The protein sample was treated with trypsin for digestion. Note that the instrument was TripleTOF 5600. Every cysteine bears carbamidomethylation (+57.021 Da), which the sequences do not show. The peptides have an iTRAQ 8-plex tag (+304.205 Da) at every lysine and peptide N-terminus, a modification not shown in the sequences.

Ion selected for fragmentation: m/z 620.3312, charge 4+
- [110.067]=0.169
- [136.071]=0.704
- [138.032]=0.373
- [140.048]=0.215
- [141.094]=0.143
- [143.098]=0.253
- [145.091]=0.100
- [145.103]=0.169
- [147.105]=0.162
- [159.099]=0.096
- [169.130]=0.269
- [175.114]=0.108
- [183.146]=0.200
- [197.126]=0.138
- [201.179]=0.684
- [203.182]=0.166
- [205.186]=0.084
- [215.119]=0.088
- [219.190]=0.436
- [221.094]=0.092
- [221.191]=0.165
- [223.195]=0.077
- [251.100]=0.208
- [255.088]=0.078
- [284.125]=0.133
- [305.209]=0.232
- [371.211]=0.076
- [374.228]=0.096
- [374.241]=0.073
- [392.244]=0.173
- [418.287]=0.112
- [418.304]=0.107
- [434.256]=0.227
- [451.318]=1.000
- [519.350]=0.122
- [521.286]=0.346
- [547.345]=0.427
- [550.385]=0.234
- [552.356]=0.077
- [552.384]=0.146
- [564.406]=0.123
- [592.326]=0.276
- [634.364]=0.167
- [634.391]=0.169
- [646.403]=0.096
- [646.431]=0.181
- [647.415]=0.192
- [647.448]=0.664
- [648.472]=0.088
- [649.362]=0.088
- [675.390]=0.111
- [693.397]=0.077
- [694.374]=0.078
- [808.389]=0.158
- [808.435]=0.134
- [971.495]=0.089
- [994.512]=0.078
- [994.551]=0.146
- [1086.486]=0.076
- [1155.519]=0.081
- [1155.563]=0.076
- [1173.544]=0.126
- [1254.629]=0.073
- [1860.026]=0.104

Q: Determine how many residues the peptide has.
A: Its length is 17 residues.

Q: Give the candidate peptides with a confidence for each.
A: SEATN(deam)YDSVYGEPIPVK
Reliability: almost certain, 98%
Close rivals: n/a

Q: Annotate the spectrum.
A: 284.125: int GEP | 305.209: intact tag | 392.244: b1 | 451.318: y1 | 521.286: b2 | 550.385: y2 | 592.326: b3 | 808.389: b5 | 1086.486: b7 | 1155.519: b8-18

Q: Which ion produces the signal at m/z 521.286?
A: Peak m/z 521.286 -> b2: the first 2 residues (SE), charge 1+.